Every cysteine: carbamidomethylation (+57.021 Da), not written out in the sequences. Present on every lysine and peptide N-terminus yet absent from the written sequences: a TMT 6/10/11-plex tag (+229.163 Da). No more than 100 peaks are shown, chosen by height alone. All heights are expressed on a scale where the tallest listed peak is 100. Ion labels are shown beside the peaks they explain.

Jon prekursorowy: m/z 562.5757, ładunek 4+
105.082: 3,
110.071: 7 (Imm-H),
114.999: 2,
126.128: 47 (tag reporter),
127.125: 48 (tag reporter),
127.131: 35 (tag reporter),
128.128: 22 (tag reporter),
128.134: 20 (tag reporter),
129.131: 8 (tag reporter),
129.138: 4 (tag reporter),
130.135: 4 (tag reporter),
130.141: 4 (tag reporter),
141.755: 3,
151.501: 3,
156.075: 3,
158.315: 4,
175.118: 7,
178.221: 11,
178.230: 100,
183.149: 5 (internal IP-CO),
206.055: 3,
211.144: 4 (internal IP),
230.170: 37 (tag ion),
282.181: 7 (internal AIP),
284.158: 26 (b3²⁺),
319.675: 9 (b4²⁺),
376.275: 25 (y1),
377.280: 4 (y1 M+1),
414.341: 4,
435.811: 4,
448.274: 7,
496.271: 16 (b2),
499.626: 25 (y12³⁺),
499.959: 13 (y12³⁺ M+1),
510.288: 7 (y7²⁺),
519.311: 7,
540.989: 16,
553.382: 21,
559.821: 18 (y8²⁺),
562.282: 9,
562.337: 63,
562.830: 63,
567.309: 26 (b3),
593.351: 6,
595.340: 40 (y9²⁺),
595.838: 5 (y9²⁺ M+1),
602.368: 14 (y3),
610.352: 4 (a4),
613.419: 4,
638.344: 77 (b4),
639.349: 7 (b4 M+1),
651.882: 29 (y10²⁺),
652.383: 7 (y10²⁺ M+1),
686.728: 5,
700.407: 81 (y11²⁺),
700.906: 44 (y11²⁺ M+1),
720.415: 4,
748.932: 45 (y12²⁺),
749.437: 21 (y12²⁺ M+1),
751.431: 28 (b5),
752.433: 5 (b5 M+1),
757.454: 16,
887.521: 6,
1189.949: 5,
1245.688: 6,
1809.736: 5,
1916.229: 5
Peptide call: HEAAIPPLAVSSSRPEK
Certainty: near certain
Modified residues: only the fixed ones; Monoisotopic mass: 2246.2789 Da; Cleavages seen: 11 of 16; Order taken from the database: H1-E2, S11-R14, P15-E16

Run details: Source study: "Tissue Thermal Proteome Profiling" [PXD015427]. Biological source: Rattus norvegicus. Cleavage enzyme: trypsin. The mass spectrometer used was Q Exactive, with HCD as the fragmentation method.